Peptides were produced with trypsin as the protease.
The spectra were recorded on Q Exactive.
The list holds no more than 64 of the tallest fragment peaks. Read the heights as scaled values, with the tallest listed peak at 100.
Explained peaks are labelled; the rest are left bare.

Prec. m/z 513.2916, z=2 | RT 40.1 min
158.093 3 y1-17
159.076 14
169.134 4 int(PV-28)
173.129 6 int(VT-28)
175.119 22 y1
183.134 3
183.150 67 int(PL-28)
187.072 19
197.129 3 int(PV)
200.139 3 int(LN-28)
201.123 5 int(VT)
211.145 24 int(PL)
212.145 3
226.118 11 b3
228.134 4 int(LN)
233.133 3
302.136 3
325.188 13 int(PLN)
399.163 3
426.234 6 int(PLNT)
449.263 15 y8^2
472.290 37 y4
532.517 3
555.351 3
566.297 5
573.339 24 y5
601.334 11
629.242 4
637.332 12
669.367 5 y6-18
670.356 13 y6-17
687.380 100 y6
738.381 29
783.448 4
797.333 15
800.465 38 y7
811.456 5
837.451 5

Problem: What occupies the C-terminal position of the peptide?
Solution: Residue: arginine (R).

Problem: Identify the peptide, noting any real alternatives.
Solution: GAPLNTPVTR
Conf.: secure, 99%